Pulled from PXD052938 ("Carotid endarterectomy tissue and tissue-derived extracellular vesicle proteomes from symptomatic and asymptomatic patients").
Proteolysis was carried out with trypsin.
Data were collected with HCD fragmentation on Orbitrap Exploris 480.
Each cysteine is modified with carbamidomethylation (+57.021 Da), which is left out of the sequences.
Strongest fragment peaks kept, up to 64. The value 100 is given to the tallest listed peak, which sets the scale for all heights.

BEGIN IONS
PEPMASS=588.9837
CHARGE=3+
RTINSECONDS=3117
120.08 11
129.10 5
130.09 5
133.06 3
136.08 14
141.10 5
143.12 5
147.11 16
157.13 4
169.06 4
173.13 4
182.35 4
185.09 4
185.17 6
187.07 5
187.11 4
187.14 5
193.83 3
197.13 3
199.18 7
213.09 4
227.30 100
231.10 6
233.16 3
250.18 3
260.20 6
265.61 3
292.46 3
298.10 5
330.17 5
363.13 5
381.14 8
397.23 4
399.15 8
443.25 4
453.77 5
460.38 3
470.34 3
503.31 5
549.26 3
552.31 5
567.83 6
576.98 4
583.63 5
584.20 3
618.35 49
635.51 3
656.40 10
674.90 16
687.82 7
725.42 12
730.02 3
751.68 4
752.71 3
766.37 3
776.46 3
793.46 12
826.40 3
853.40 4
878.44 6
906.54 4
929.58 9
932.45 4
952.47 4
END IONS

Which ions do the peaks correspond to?
* 147.11 = y1 +K
* 260.20 = y2 +I
* 187.14 = y3 2+ +I
* 470.34 = y4 +P
* 656.40 = y6 +GE
* 793.46 = y7 +H
* 397.23 = y7 2+
* 906.54 = y8 +I
* 453.77 = y8 2+
* 503.31 = y9 2+ +V
* 567.83 = y10 2+ +E
* 618.35 = y11 2+ +T
* 674.90 = y12 2+ +I
* 725.42 = y13 2+ +T
* 187.07 = b2 +EG
* 129.10 = y1-H2O
* 130.09 = y1-NH3
* 169.06 = b2-H2O
* 298.10 = b3-H2O
* 399.15 = b4-H2O
* 330.17 = int(TEV)
* 443.25 = int(ITEV)

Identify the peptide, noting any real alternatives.
- EGETITEVIHGEPIIK - 0.99

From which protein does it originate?
Periostin (POSTN, Q15063), residues 716 to 731.

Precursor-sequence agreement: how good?
m/z (calc) = 588.9841; error = -0.7 ppm.